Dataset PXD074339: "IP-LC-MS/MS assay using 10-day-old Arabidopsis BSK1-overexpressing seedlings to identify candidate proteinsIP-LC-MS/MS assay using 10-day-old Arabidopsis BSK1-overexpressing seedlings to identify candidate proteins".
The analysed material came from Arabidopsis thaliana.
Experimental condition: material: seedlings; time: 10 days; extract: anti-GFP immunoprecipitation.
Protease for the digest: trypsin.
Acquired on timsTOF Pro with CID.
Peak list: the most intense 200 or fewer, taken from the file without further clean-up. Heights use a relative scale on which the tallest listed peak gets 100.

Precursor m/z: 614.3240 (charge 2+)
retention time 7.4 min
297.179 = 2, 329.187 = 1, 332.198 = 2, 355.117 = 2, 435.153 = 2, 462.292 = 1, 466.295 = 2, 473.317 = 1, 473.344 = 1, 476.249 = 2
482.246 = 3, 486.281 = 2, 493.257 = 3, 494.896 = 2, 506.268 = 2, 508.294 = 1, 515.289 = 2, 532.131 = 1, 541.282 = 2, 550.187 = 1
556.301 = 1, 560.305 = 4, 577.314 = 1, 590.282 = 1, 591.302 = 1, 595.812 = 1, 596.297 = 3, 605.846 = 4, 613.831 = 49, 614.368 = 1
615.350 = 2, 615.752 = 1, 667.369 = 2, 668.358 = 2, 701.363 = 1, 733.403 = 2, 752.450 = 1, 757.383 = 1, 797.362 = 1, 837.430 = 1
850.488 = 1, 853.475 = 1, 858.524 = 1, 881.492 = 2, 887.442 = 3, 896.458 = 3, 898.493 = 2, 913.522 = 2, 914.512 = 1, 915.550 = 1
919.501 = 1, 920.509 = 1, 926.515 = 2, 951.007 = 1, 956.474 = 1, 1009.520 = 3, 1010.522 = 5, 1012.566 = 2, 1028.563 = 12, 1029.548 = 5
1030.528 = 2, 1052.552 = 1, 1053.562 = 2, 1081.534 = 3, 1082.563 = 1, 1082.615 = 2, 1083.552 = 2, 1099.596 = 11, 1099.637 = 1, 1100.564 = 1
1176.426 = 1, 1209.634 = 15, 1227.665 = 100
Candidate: (cam)-AAGGPTRVENAK, 0.35; else anything else, 0.65
Neutral mass: 1226.633 Da
Interpreted peaks:
m/z 332.20: y3
m/z 486.28: y9^2+
m/z 506.27: y10-NH3^2+
m/z 541.28: b11^2+
m/z 560.31: y5
m/z 668.36: b7
m/z 896.46: b9
m/z 914.51: y8
m/z 1010.52: y10-H2O
m/z 1028.56: y10
m/z 1053.56: a11
m/z 1081.53: b11
m/z 1082.56: y11-NH3
m/z 1099.60: y11
m/z 1227.67: p